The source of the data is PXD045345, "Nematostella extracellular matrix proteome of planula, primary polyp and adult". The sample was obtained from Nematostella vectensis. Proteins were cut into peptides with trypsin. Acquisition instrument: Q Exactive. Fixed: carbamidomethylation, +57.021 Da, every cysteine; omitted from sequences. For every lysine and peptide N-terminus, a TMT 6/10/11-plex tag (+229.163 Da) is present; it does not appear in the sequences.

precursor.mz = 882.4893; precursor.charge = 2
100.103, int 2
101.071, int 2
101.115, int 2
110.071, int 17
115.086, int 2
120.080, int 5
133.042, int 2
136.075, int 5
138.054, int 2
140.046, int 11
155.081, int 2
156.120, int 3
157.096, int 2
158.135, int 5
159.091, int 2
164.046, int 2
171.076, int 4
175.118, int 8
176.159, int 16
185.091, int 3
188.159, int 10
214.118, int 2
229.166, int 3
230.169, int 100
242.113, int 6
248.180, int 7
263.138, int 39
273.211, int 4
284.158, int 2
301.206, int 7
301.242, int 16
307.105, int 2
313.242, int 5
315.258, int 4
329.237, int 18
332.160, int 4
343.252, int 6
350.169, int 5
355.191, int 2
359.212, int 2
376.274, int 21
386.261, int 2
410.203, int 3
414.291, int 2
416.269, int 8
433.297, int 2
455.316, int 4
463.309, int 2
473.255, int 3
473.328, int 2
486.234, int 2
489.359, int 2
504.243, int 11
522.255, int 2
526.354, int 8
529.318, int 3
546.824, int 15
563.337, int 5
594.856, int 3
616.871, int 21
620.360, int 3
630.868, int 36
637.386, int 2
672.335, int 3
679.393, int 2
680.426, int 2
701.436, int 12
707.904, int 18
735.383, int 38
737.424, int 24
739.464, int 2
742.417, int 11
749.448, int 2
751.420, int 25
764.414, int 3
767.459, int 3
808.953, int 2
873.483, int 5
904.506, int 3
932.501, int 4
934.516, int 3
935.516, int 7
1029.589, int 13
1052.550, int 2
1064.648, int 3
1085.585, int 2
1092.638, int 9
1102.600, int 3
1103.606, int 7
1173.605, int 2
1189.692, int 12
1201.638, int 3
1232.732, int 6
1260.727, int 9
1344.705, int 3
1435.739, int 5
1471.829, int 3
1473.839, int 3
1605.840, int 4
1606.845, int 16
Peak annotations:
120.08 → F immonium
155.08 → internal-PG
157.10 → internal-SP-CO
185.09 → internal-SP
230.17 → cleaved tag
242.11 → internal-PGS
263.14 → y_2
301.24 → a_1
329.24 → b_1
332.16 → y_3-H2O
350.17 → y_3
410.20 → internal-PAPGS
416.27 → b_2
455.32 → internal-KP
486.23 → y_5-H2O
504.24 → y_5
526.35 → internal-KPA
546.82 → b_6++
563.34 → b_3
620.36 → b_4
630.87 → b_8++
672.34 → y_7
679.39 → b_9++
707.90 → b_10++
735.38 → b_5
742.42 → b_11-H2O++
751.42 → b_11++
873.48 → prec-H2O++
1029.59 → y_8
1064.65 → a_6
1092.64 → b_6
1189.69 → b_7
1201.64 → y_10
1232.73 → a_8
1260.73 → b_8
1435.74 → y_12
Possible identities:
1) VSFGDKPAPGSPF 0.99
Formula: C77[13C]8H128N16[15N]2O22; Intensity explained: 58%; Bonds covered: 11 of 12